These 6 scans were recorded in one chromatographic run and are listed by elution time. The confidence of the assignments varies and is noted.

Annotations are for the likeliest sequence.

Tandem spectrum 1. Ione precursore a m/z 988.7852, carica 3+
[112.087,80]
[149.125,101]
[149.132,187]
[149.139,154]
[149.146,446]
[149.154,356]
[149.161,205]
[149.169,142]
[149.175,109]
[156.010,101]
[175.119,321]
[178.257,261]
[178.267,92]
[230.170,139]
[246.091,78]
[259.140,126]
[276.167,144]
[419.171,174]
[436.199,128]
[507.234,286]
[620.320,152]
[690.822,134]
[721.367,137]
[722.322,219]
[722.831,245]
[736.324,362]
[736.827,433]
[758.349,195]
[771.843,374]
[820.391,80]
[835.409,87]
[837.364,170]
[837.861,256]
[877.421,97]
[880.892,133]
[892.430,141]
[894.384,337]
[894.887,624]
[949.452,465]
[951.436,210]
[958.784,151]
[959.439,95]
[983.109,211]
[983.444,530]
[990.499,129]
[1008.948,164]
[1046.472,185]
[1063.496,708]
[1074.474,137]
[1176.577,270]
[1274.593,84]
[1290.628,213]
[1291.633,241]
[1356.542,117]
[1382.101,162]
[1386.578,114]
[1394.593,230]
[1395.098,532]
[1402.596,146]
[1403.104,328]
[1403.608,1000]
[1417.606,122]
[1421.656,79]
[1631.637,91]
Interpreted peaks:
175.12,y1
276.17,y2
436.20,y3
507.23,y4
620.32,y5
721.37,y6
835.41,y7
892.43,y8
949.45,y9
1063.50,y10
1176.58,y11
1290.63,y12
1421.66,y13
736.32,b10(2+)
771.84,b11(2+)
837.36,b12(2+)
894.38,b13(2+)
259.14,y2-17
419.17,y3-17
1046.47,y10-17
820.39,b4-17
877.42,b5-17
990.50,b6-17
246.09,MN internal
112.09,immonium R-17
736.83,b10(2+) 13C
837.86,b12(2+) 13C
894.89,b13(2+) 13C
1291.63,y12 13C
Possible sequences: {"[TMTpro]-SC[Carbamidomethyl]REGIC[Carbamidomethyl]GSC[Carbamidomethyl]AMNINGGNTLAC[Carbamidomethyl]TR isolated at M+1": "99%"}
Molecular formula: C108[13C]7H196N38[15N]2O41S5
Backbone bonds with an ion: 14 of 23
Protein's organism: Mus musculus
Neutral mass: 2963.334 Da (M+1 peak)
Order not fixed by the main ion series: S1-C10

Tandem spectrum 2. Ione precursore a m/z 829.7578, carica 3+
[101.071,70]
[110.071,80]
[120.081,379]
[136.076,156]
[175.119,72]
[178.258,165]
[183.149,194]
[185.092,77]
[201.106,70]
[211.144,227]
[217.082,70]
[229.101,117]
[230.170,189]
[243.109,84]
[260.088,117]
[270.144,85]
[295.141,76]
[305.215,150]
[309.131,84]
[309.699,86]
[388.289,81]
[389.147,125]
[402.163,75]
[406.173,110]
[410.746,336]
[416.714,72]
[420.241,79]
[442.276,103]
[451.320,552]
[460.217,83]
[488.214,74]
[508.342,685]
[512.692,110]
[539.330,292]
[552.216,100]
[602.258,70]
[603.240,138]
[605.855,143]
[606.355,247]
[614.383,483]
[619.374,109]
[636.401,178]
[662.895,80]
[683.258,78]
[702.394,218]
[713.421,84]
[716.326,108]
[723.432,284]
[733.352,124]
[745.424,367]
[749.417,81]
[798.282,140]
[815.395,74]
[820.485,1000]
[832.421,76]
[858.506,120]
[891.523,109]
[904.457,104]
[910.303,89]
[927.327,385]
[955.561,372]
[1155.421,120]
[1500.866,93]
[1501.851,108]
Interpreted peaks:
451.32,y1
508.34,y2
636.40,y3
723.43,y4
820.49,y5
410.75,y5(2+)
891.52,y6
243.11,b2
406.17,b3
733.35,b6
832.42,b7
619.37,y3-17
389.15,b3-17
488.21,b4-17
602.26,b5-18
603.24,b5-17
716.33,b6-17
815.40,b7-17
101.07,a1
185.09,PS internal
217.08,SE internal
136.08,immonium Y
305.22,intact tag
Possible sequences: {"QNYVDLVSSLSSSSEAPSQGK[TMTpro]": "99%"}
Molecular formula: C99[13C]7H172N26[15N]2O40
Error: +2.2 ppm
Backbone bonds with an ion: 10 of 20
Protein's organism: Mus musculus
Neutral mass: 2486.252 Da
Order not fixed by the main ion series: Q1-N2, V4-L6, S8-E15

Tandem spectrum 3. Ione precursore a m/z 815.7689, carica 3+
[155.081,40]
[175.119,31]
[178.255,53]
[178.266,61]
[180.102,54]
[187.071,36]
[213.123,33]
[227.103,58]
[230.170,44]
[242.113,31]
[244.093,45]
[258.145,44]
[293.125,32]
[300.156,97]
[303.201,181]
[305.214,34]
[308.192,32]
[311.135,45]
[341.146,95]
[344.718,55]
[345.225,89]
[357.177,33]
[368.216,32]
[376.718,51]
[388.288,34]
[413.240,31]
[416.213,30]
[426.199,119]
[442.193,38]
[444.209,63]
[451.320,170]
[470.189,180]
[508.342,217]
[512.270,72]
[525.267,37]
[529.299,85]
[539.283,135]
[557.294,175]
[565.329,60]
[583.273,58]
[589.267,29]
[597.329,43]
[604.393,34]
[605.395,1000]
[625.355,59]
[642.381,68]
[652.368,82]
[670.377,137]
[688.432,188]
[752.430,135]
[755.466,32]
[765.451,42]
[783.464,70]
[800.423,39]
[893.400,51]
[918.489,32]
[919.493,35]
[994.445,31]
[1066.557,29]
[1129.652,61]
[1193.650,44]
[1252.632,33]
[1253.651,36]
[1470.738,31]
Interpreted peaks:
451.32,y1
508.34,y2
605.40,y3
303.20,y3(2+)
752.43,y4
376.72,y4(2+)
1193.65,y9
597.33,y9(2+)
258.15,b3
444.21,b5
557.29,b6
670.38,b7
783.46,b8
1252.63,b12
688.43,y4-64
344.72,y4-64(2+)
1129.65,y9-64
565.33,y9-64(2+)
426.20,b5-18
539.28,b6-18
652.37,b7-18
765.45,b8-18
416.21,a5
529.30,a6
642.38,a7
755.47,a8
155.08,PG internal
187.07,GE internal
227.10,PE internal
242.11,PGS internal
244.09,EN internal
300.16,LGE internal
341.15,PEN internal
357.18,GLGE internal
413.24,LGEL internal
470.19,PENE internal
589.27,PGSSIM[Oxidation] internal
305.21,intact tag
Possible sequences: {"SGLGELILPENEPGSSIM[Oxidation]PGK[TMTpro]": "99%"}
Molecular formula: C100[13C]7H178N24[15N]2O36S
Error: +2.3 ppm
Backbone bonds with an ion: 10 of 20
Protein's organism: Mus musculus
Neutral mass: 2444.285 Da
Order not fixed by the main ion series: S1-L3, G4-E5, P9-E12, P13-I17

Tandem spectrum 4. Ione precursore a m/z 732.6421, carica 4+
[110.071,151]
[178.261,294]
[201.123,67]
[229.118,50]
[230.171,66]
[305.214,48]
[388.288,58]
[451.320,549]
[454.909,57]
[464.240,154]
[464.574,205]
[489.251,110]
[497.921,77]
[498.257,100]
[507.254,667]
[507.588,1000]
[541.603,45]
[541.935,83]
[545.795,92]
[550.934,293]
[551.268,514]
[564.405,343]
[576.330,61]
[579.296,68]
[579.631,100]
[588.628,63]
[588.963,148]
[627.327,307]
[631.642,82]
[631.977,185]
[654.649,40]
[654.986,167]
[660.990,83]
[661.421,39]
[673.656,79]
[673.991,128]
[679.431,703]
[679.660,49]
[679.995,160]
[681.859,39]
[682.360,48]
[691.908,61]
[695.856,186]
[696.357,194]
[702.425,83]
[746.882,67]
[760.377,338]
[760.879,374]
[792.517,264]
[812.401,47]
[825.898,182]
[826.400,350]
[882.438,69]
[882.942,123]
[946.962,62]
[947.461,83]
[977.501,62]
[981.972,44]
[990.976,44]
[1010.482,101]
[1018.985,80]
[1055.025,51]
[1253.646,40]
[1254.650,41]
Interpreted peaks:
451.32,y1
564.41,y2
679.43,y3
792.52,y4
977.50,b6
489.25,b6(2+)
545.80,b7(2+)
1253.65,b8
627.33,b8(2+)
695.86,b9(2+)
464.24,b9(3+)
760.38,b10(2+)
507.25,b10(3+)
825.90,b11(2+)
550.93,b11(3+)
882.44,b12(2+)
588.63,b12(3+)
946.96,b13(2+)
631.64,b13(3+)
1018.99,b15(2+)
679.66,b15(3+)
661.42,y3-18
981.97,b14-17(2+)
1010.48,b15-17(2+)
201.12,DL-28 internal
229.12,DL internal
110.07,immonium H
305.21,intact tag
464.57,b9(3+) 13C
507.59,b10(3+) 13C
551.27,b11(3+) 13C
631.98,b13(3+) 13C
696.36,b9(2+) 13C
760.88,b10(2+) 13C
826.40,b11(2+) 13C
882.94,b12(2+) 13C
947.46,b13(2+) 13C
1254.65,b8 13C
Possible sequences: {"[TMTpro]-TREGNDLYHEMIESGVIN[Deamidated]LK[TMTpro]": "99%"}
Molecular formula: C115[13C]14H209N29[15N]4O41S
Error: +1.3 ppm
Backbone bonds with an ion: 13 of 19
Protein's organism: Mus musculus
Neutral mass: 2926.539 Da
Order not fixed by the main ion series: T1-D6, S14-G15

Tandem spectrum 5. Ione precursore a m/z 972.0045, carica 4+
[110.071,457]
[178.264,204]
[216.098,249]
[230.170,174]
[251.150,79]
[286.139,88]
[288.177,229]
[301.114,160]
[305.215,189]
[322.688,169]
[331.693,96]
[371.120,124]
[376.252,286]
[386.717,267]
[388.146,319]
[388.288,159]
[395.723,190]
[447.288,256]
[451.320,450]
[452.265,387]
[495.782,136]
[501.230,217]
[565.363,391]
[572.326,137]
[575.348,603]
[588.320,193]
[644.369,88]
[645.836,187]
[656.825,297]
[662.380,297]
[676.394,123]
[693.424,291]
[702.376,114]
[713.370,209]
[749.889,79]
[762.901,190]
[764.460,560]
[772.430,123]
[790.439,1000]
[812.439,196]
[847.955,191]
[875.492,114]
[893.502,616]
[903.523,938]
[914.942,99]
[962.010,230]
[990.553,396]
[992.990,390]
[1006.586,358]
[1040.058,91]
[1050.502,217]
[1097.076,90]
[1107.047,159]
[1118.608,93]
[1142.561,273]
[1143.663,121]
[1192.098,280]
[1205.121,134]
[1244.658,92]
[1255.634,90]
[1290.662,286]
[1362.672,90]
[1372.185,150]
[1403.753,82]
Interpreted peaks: no assignments
Possible sequences: unassigned
Neutral mass: 3883.989 Da

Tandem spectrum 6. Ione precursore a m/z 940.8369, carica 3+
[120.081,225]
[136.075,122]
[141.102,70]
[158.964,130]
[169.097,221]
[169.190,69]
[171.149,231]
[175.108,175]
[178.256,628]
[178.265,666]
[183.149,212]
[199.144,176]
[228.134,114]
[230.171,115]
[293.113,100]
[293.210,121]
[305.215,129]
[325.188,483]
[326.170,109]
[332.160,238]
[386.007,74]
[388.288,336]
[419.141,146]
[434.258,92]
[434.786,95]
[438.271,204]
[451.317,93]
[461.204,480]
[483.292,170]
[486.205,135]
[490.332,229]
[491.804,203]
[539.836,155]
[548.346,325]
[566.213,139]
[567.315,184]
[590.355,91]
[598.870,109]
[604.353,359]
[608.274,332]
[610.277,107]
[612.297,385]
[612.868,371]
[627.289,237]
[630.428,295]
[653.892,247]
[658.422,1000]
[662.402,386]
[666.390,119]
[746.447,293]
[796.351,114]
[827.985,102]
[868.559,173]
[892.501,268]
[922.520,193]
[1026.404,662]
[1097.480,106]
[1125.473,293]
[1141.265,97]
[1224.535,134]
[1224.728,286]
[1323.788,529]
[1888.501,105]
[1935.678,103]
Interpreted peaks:
175.11,y2
490.33,b2
658.42,b4
868.56,b6
434.79,b6(2+)
491.80,b7(2+)
548.35,b8(2+)
1224.73,b9
612.87,b9(2+)
1323.79,b10
662.40,b10(2+)
746.45,b12(2+)
827.99,b13(2+)
892.50,b14(2+)
483.29,b7-17(2+)
539.84,b8-17(2+)
604.35,b9-17(2+)
653.89,b10-17(2+)
630.43,a4
325.19,PLN internal
326.17,EVP internal
332.16,PAY internal
419.14,TSDD internal
438.27,PLNL internal
461.20,PAYE internal
567.32,PLNLE internal
608.27,PAYEF internal
120.08,immonium F
136.08,immonium Y
305.22,intact tag
Possible sequences: {"[TMTpro]-KGPAPLNLEVPAYEFTSDDVVVVG": "80%", "K[TMTpro]GPAPLNLEVPAYEFTSDDVVVVG": "10%"}
Protein's organism: Mus musculus
Neutral mass: 2819.489 Da

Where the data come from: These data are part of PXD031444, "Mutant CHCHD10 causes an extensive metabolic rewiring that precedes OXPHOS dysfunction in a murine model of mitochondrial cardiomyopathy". The sample comes from Mus musculus. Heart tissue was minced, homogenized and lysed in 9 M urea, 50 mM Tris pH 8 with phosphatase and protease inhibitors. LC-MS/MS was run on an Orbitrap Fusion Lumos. Sample conditions: material: heart. Digestion was done with trypsin. Data were collected with HCD fragmentation on Orbitrap Fusion Lumos.